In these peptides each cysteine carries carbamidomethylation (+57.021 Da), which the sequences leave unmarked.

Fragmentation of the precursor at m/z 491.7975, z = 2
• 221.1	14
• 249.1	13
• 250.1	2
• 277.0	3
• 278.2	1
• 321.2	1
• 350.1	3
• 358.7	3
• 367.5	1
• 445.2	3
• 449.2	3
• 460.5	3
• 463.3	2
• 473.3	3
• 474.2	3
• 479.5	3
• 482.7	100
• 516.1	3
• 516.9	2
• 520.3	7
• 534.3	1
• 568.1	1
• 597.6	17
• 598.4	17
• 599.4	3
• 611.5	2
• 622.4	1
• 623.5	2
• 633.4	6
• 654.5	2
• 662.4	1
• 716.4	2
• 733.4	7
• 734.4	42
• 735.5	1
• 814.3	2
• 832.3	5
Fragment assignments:
y2 +VK[Label:2H(4)]	250.1
y3 +A	321.2
y4 +Q	449.2
y5 +A	520.3
y6 +L	633.4
y7 +T	734.4
b2 +TF	249.1
b3 +T	350.1
b4 +L	463.3
b5 +A	534.3
b7 +QA	733.4
b8 +V	832.3
b4-H2O	445.2
a2	221.1
parent-H2O²⁺	482.7
y7 M+1	735.5
Rank 1: TFTLAQAVK[Label:2H(4)]
Confidence in the match: very strong
Mods: a SILAC label on K9
Elemental formula: C45H71[2H]4N11O13
Theoretical neutral mass: 981.5797 Da
Mass error: +0.8 ppm
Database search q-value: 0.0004
Protein: Probable helicase with zinc finger domain (HELZ, P42694)
Residues: 675-683
Protein's organism: Homo sapiens
Precursor neutral mass: 981.580 Da

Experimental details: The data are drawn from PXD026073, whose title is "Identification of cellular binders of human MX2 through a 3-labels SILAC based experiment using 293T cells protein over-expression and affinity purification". Sample organism: Homo sapiens. Recorded for this sample: strain: 293T; material: cell lysate; extract: streptavidin affinity purification. The proteins had been digested by trypsin. Note that the instrument was LTQ Orbitrap Velos. Fragment tolerance: 0.5 m/z.